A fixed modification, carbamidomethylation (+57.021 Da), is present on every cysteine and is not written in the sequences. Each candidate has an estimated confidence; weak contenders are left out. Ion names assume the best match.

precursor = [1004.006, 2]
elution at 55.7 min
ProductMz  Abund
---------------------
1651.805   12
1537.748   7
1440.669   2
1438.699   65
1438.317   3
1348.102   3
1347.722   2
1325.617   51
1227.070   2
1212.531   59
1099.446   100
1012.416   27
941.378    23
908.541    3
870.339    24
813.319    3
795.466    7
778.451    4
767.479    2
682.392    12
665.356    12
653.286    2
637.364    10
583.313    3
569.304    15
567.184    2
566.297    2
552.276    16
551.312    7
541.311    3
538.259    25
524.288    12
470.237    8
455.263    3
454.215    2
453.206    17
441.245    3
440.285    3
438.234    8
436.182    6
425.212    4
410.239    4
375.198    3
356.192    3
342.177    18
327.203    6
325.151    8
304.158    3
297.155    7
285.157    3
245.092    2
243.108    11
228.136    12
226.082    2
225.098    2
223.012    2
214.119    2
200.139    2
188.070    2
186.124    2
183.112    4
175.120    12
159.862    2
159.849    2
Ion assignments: 175.120 y1 +R | 304.158 y2 +E | 375.198 y3 +A | 538.259 y4 +Y | 653.286 y5 +D | 813.319 y6 +C | 870.339 y7 +G | 941.378 y8 +A | 1012.416 y9 +A | 1099.446 y10 +S | 1212.531 y11 +I | 1325.617 y12 +L | 1438.699 y13 +L | 1537.748 y14 +V | 1651.805 y15 +N | 228.136 b3 +AGV | 356.192 b4 +Q | 470.237 b5 +N | 569.304 b6 +V | 682.392 b7 +L | 795.466 b8 +L | 453.206 b5-17 | 552.276 b6-17 | 665.356 b7-17 | 778.451 b8-17 | 200.139 a3 | 541.311 a6 | 767.479 a8 | 186.124 NV-28 internal | 214.119 NV internal | 243.108 QN internal | 285.157 GVQ internal | 327.203 NVL internal | 342.177 VQN internal | 440.285 NVLL internal | 441.245 VQNV internal | 455.263 QNVL internal
Shortlist:
1) AGVQNVLLISAAGCDYAER 99%
Formula: C85H139N25O29S
Monoisotopic mass: 2005.9891 Da
Intensity explained: 84%
Bonds covered: 16 of 18
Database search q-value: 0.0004
Protein: NmrA-like domain-containing protein (SMACR_07352, A0A8S8ZP32)
Species: Sordaria macrospora
Residues whose order the peaks leave open: A1-V3

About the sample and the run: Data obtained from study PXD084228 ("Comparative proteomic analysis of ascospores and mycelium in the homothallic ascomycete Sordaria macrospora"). Organism(s): Sordaria macrospora. The study compares the proteomes of wild-type Sordaria macrospora sexual spores (ascospores) and vegetative mycelium to understand spore stress resistance. Three biological replicates per stage were analysed by label-free quantitative LC-MS after gel fractionation of each sample. Experimental condition: genotype: wild type; medium: SWG medium. Cleavage enzyme: trypsin. The instrument was Q Exactive HF, and the fragmentation method was HCD.